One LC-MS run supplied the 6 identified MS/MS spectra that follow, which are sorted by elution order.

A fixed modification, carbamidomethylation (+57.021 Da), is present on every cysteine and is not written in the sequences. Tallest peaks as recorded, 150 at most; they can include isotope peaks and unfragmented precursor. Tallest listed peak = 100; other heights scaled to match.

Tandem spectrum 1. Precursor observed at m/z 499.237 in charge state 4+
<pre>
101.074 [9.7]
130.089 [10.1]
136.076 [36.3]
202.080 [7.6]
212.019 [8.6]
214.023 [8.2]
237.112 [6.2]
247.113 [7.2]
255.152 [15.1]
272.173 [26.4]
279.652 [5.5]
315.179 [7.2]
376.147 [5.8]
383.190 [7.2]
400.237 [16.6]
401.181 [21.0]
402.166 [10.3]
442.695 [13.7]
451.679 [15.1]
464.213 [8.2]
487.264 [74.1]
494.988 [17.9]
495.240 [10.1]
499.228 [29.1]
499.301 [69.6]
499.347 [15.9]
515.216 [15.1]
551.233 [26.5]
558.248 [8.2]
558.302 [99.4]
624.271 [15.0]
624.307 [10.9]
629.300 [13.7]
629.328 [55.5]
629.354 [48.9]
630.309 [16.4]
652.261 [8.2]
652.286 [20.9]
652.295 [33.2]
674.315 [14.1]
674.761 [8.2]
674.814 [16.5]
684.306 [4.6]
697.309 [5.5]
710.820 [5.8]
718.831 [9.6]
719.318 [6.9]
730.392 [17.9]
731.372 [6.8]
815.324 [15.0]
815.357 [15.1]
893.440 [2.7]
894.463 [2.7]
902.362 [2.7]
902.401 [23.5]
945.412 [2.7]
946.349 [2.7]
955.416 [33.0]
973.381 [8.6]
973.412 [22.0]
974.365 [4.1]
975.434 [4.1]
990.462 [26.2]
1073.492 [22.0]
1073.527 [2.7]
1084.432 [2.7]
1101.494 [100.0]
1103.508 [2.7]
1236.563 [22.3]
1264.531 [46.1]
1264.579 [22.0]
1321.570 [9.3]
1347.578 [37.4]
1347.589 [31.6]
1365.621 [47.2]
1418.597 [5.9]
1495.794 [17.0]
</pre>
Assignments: y2 272.173 | y3 400.237 | y4 487.264 | y5 558.302 | y5++ 279.652 | y6 629.328 | y6++ 315.179 | y7 730.392 | y8 893.440 | b3 401.181 | b4 515.216 | b5 652.286 | b6 815.357 | b7 902.362 | b7++ 451.679 | b8 973.412 | b9 1101.494 | b9++ 551.233 | b10 1264.531 | b11 1365.621 | b12++ 718.831 | y2-NH3 255.152 | y3-NH3 383.190 | y13-H2O++ 731.372 | b7-H2O++ 442.695 | b8-H2O 955.416 | b9-NH3 1084.432 | b10-NH3++ 624.271 | b11-H2O 1347.578 | b11-H2O++ 674.315 | b11-NH3++ 674.761 | b12-H2O 1418.597 | a8 945.412 | a9 1073.492 | p-NH3++++ 494.988 | p++++ 499.228 | int. AQYT 464.213 | immonium Q 101.074 | immonium Y 136.076 | p-NH3++++ isotope 495.240 | b11-H2O++ isotope 674.814
Putative peptide: REDNHYSAQYTAASQPR
Probability: 0.99
Protein: Claudin (cldn6.S, Q805G0)

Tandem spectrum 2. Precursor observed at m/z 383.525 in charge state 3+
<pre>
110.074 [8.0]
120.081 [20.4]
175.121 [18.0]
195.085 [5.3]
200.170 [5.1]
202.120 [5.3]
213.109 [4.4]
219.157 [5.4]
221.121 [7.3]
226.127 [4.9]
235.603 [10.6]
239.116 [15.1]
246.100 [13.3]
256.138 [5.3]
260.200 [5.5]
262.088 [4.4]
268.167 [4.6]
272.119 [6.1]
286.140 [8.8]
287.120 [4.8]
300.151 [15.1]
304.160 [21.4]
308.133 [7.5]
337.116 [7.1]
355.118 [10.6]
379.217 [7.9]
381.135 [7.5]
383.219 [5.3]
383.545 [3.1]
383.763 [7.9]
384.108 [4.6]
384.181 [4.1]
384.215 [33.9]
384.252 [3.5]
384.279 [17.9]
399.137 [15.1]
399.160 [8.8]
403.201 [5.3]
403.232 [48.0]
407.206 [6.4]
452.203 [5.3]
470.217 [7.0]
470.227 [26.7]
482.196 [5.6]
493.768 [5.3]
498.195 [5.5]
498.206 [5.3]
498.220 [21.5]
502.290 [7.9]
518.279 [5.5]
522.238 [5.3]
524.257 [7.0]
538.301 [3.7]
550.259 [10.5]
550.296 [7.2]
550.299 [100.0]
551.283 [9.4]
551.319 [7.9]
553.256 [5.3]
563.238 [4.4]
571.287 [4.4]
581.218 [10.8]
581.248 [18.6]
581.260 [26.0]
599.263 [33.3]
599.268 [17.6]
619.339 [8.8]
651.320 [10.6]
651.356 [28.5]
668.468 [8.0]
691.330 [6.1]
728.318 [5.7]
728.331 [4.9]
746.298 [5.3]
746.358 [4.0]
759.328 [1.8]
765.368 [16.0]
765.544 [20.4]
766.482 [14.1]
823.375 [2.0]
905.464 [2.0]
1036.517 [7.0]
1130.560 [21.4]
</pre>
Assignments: y1 175.121 | y2 304.160 | y3 403.232 | y3++ 202.120 | y4 550.299 | y5 651.356 | b2 239.116 | b3 399.137 | b4 498.220 | b5 599.263 | b6 746.358 | y2-H2O 286.140 | b3-H2O 381.135 | b5-H2O 581.248 | b6-H2O 728.318 | a4 470.217 | int. TC 262.088 | immonium H 110.074 | immonium F 120.081
Putative peptide: HTCVTFVER
Probability: 0.99

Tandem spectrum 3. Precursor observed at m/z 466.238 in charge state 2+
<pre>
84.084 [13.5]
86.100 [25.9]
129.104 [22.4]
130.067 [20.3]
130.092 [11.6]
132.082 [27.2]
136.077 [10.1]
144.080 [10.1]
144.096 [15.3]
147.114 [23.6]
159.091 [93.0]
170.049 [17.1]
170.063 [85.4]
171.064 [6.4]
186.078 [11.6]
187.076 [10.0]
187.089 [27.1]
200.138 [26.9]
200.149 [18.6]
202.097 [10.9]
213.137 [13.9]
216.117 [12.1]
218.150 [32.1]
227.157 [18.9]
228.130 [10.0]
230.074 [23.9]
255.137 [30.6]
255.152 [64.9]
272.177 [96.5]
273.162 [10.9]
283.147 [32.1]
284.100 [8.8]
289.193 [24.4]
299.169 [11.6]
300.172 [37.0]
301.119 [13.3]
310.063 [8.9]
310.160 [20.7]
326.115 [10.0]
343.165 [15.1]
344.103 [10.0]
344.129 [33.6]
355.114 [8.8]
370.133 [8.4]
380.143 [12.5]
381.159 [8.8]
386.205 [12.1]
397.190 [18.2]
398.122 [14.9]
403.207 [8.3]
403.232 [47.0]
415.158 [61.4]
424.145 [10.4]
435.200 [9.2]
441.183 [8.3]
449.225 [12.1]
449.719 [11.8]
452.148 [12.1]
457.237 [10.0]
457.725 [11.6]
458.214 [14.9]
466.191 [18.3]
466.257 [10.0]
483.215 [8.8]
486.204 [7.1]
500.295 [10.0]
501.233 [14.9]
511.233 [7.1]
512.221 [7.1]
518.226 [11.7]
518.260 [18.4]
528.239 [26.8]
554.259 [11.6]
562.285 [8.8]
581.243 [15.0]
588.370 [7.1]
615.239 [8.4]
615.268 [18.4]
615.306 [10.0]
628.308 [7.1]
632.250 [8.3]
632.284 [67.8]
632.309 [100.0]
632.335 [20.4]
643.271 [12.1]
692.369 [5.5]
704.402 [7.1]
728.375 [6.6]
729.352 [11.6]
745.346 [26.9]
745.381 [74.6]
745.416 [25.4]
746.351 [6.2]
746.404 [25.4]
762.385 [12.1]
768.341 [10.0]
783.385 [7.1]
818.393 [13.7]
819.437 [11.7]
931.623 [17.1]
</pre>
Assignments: y1 147.114 | y2 218.150 | y3 289.193 | y4 403.232 | y5 518.260 | y6 632.309 | y7 745.381 | b2 300.172 | y1-H2O 129.104 | y2-H2O 200.138 | y5-NH3 501.233 | y6-NH3 615.268 | b3-NH3 397.190 | b4-H2O 511.233 | b4-NH3 512.221 | b7-NH3 768.341 | a2 272.177 | p-H2O++ 457.237 | p-NH3++ 457.725 | int. DNA 301.119 | int. LND 343.165 | int. NDNA 415.158 | immonium K-NH3 84.084 | immonium L/I 86.100 | immonium W 159.091
Putative peptide: WLNDNAAK
Probability: 0.99
Protein: Adenosylhomocysteinase B (ahcy-b, O93477)

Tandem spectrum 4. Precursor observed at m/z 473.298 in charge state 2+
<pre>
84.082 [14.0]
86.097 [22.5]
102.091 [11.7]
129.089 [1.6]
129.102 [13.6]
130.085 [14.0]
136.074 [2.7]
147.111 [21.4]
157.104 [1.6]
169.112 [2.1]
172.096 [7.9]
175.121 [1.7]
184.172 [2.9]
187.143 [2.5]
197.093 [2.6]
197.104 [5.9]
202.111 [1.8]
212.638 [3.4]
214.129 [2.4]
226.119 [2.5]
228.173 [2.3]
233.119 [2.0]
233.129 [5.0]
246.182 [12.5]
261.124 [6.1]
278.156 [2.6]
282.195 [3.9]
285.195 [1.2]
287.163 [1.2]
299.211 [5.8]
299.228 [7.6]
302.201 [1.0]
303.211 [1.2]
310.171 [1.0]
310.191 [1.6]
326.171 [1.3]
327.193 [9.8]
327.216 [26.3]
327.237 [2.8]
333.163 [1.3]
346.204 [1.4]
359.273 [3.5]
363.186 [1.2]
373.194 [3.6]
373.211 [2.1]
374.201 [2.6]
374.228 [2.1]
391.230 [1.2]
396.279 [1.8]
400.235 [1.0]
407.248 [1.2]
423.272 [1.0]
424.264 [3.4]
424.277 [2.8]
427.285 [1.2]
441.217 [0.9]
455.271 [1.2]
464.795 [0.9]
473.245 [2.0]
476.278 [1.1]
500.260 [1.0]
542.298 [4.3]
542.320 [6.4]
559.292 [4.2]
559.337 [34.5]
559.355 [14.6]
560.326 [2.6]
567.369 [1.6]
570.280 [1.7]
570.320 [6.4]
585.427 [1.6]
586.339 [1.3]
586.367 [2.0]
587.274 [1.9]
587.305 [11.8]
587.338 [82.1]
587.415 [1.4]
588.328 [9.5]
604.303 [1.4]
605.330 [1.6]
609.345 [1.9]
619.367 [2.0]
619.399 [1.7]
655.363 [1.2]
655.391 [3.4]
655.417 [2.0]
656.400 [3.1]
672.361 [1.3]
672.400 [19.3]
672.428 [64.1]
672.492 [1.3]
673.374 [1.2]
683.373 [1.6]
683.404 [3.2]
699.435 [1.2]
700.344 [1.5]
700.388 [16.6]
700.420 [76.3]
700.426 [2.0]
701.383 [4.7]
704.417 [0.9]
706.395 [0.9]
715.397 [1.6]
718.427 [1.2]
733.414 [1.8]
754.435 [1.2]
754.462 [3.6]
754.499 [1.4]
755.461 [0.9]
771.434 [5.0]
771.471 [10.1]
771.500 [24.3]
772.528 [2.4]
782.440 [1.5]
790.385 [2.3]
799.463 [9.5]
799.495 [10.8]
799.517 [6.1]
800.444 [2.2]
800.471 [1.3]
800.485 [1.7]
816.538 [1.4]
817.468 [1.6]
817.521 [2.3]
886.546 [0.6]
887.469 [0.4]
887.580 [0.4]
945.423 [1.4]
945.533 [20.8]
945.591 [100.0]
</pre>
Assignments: y1 147.111 | y2 246.182 | y3 359.273 | y5 619.367 | y5++ 310.191 | b2 214.129 | b3 327.216 | b4 424.264 | b4++ 212.638 | b5 587.338 | b6 700.420 | b7 799.495 | b7++ 400.235 | y1-H2O 129.102 | y1-NH3 130.085 | y2-H2O 228.173 | b2-NH3 197.104 | b4-NH3 407.248 | b5-NH3 570.320 | b6-NH3 683.373 | b7-NH3 782.440 | b7-H2O++ 391.230 | a3 299.211 | a4 396.279 | a5 559.337 | a6 672.428 | a7 771.500 | p-NH3++ 464.795 | p 945.591 | immonium K-NH3 84.082 | immonium L/I 86.097 | immonium Y 136.074
Putative peptide: RGIPYLVK
Probability: 0.99

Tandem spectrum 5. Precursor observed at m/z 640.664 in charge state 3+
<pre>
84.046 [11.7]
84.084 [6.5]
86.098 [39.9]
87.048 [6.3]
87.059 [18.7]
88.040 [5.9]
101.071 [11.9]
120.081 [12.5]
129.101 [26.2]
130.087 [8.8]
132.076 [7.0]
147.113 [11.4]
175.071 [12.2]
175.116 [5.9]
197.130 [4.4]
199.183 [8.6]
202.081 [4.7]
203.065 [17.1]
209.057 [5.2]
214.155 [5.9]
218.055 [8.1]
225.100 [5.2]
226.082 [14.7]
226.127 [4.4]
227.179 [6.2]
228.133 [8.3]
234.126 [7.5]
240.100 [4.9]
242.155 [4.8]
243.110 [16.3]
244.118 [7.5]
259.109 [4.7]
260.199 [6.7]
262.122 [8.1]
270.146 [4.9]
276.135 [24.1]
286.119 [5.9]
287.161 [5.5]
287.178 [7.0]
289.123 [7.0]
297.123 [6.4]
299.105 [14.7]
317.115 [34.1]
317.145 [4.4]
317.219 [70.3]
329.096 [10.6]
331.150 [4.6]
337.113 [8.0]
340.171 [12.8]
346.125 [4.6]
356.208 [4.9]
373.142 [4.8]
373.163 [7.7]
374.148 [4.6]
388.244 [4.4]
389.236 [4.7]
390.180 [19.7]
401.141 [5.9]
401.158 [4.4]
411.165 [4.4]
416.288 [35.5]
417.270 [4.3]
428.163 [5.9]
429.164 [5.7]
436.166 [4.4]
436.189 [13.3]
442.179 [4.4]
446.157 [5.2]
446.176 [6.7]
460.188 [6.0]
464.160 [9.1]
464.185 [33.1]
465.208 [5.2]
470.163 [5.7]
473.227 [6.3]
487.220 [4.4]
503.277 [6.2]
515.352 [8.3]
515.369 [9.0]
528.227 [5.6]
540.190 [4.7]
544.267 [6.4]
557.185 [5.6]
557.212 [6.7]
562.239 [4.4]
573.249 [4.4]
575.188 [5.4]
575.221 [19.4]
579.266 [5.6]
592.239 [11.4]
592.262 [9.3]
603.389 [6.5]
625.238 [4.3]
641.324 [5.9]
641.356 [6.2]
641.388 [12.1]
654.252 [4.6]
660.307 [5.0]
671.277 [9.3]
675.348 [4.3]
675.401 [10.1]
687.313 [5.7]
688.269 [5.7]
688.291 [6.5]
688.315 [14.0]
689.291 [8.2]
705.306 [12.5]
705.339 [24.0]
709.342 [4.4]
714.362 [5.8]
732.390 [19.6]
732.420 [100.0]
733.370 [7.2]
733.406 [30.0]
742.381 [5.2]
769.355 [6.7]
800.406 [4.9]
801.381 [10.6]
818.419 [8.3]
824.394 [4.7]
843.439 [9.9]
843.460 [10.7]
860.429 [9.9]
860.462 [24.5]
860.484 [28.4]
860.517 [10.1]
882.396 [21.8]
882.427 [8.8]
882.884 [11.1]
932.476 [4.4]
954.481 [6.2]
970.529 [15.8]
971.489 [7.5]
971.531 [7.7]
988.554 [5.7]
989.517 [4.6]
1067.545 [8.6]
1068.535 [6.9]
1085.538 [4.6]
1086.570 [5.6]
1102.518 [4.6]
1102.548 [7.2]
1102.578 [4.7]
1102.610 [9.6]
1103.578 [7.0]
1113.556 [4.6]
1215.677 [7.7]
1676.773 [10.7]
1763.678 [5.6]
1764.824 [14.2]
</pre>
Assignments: y1 147.113 | y2 260.199 | y3 317.219 | y4 416.288 | y5 515.352 | y6 675.401 | y7 732.420 | y8 860.462 | y9 988.554 | y10 1102.548 | y11 1215.677 | b2 203.065 | b3 317.115 | b4 464.185 | b5 592.239 | b6 705.306 | b7 818.419 | b8 932.476 | y1-H2O 129.101 | y1-NH3 130.087 | y8-NH3 843.439 | y9-NH3 971.489 | y10-NH3 1085.538 | b3-H2O 299.105 | b4-H2O 446.176 | b5-NH3 575.221 | b6-H2O 687.313 | b6-NH3 688.291 | b7-H2O 800.406 | b7-NH3 801.381 | a1 88.040 | a2 175.071 | a3 289.123 | a4 436.189 | int. II-CO 199.183 | int. SN 202.081 | int. QI-CO 214.155 | int. II 227.179 | int. IN 228.133 | int. NF-CO 234.126 | int. QI 242.155 | int. NQ 243.110 | int. NF 262.122 | int. FQ 276.135 | int. QGC 346.125 | int. NFQ 390.180 | immonium Q-NH3 84.046 | immonium K-NH3 84.084 | immonium L/I 86.098 | immonium N 87.059 | immonium Q 101.071 | immonium F 120.081
Putative peptide: DSNFQIINQQGCVVGLK
Probability: 0.99

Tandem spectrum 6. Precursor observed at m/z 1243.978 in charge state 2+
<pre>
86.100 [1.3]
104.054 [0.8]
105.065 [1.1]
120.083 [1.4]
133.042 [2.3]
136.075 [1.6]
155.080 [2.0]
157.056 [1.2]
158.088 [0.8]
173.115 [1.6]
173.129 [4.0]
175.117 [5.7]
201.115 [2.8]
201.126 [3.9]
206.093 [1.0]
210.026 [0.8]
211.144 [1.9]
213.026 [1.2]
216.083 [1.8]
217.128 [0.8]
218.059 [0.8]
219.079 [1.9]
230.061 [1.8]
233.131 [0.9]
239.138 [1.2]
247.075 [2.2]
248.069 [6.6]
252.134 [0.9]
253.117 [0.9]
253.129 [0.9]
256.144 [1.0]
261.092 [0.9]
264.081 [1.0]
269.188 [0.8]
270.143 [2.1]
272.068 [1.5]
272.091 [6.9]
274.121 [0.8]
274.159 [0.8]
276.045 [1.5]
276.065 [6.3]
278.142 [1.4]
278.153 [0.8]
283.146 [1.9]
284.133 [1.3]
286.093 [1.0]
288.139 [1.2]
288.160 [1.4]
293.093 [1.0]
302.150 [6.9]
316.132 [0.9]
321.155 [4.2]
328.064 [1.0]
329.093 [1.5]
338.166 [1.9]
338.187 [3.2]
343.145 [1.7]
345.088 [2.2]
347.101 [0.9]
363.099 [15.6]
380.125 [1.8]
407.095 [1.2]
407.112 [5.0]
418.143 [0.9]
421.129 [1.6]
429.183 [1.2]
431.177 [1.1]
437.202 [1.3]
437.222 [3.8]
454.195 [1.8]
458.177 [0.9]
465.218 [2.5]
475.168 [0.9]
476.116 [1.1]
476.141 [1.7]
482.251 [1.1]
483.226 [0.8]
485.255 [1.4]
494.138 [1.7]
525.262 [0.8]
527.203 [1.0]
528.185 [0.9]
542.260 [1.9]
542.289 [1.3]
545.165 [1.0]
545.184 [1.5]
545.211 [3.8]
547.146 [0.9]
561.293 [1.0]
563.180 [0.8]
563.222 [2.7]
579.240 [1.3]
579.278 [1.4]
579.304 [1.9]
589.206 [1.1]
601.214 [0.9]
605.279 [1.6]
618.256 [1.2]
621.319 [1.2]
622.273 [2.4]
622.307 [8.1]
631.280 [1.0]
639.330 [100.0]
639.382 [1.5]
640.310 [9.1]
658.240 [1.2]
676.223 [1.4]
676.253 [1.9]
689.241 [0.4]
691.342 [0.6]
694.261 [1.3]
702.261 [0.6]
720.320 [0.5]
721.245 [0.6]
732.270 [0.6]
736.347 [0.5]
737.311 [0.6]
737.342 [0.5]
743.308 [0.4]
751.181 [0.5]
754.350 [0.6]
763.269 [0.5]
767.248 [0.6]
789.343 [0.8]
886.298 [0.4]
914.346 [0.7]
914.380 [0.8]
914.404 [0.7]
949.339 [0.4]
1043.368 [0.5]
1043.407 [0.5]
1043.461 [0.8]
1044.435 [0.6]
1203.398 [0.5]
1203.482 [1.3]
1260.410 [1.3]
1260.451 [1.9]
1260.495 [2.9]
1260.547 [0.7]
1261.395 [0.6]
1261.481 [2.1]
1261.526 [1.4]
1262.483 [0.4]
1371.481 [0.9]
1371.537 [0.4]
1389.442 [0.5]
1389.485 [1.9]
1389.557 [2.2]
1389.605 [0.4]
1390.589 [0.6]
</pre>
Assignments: y1 175.117 | y2 338.187 | y3 485.255 | y4 542.289 | y5 639.330 | y6 754.350 | y7 914.404 | y8 1043.461 | y9 1203.482 | y10 1260.495 | y11 1389.557 | b2 201.126 | b3 288.160 | b5 563.222 | b6 694.261 | y2-NH3 321.155 | y4-NH3 525.262 | y5-NH3 622.307 | y6-H2O 736.347 | y6-NH3 737.342 | y11-H2O 1371.537 | b3-H2O 270.143 | b5-H2O 545.211 | b6-H2O 676.253 | b7-H2O 789.343 | a2 173.129 | int. PG 155.080 | int. GC 218.059 | int. DM-CO 219.079 | int. SC-H2O 230.061 | int. DM 247.075 | int. SC 248.069 | int. ME 261.092 | int. IC 274.121 | int. CD 276.065 | int. PGF 302.150 | int. EGC-H2O 329.093 | int. SCD-H2O 345.088 | int. EGC 347.101 | int. SCD 363.099 | int. CDM 407.112 | int. CME 421.129 | int. PGFY 465.218 | int. SCDM 494.138 | immonium L/I 86.100 | immonium M 104.054 | immonium F 120.083 | immonium C(cam) 133.042 | immonium Y 136.075 | y10 isotope 1261.481 | y10 2nd isotope 1262.483
Putative peptide: SLSCDMICMEGCECDPGFYR
Probability: 0.99

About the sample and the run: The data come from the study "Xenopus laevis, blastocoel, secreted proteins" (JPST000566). The sample is from Xenopus laevis. Proteolysis was carried out with trypsin.